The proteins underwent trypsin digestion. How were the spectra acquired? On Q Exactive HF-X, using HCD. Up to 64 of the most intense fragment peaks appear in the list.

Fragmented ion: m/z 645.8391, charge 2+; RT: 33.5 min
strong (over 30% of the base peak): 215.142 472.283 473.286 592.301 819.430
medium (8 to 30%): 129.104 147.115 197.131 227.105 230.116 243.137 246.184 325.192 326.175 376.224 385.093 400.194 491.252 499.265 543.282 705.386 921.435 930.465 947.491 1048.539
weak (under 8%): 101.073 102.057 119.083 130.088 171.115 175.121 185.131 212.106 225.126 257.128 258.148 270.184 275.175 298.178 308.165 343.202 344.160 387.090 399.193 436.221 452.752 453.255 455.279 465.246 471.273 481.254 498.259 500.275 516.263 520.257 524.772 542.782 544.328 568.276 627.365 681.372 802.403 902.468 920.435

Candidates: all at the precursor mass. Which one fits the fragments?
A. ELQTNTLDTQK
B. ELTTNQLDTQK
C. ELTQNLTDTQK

Choice C (ELTQNLTDTQK).

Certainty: 99%
What each peak is:
* 147.115 = y1
* 275.175 = y2
* 376.224 = y3
* 491.252 = y4
* 592.301 = y5
* 705.386 = y6
* 819.430 = y7
* 947.491 = y8
* 1048.539 = y9
* 524.772 = y9²⁺
* 243.137 = b2
* 129.104 = y1-H2O
* 130.088 = y1-NH3
* 258.148 = y2-NH3
* 802.403 = y7-NH3
* 930.465 = y8-NH3
* 465.246 = y8-H2O²⁺
* 516.263 = y9-NH3²⁺
* 225.126 = b2-H2O
* 326.175 = b3-H2O
* 568.276 = b5-H2O
* 102.057 = a1
* 215.142 = a2
* 212.106 = internal TQ-H2O
* 230.116 = internal TQ
* 325.192 = internal LTQ-H2O
* 343.202 = internal LTQ
* 344.160 = internal TQN
* 101.073 = Q immonium